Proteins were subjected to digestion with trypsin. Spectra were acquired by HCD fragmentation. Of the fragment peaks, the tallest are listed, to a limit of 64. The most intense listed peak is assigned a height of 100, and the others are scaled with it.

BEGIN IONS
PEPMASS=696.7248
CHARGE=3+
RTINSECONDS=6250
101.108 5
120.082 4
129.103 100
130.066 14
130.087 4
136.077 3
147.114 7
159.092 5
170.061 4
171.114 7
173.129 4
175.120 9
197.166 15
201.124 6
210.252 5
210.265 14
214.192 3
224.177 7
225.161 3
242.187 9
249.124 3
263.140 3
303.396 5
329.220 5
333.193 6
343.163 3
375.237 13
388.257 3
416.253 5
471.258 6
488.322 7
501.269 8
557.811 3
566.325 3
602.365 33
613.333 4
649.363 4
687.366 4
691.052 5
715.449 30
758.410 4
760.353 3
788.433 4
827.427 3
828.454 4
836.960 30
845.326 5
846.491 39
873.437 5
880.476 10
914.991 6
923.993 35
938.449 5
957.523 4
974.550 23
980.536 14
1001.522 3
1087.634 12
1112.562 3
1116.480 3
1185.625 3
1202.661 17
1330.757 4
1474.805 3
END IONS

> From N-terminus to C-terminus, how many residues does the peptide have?
Length: 19 residues.

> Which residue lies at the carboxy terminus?
R = arginine.

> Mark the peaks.
101.108,a1+
173.129,internal IS-CO
175.120,y1+
201.124,internal IS
214.192,a2+
224.177,b2-H2O+
225.161,b2-NH3+
242.187,b2+
329.220,b3+
343.163,internal SPTG
375.237,y3+
388.257,a4+
416.253,b4+
471.258,internal PTGSK
488.322,y4+
501.269,b10++
557.811,b11++
602.365,y5+
613.333,b12-NH3++
687.366,b13++
691.052,parent-NH3+++
715.449,y6+
758.410,b8+
788.433,y14++
828.454,y15-NH3++
836.960,y15++
846.491,y7+
880.476,y16++
914.991,y17-H2O++
923.993,y17++
957.523,b18++
974.550,y8+
980.536,y18++
1001.522,b10+
1087.634,y9+
1185.625,y10-NH3+
1202.661,y10+
1330.757,y11+
1474.805,y13+

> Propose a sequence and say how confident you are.
KISSPTGSKDLQMINISLR, probability 99%

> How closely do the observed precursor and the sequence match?
Compared with the calculated m/z (696.7209), the error amounts to +5.6 ppm.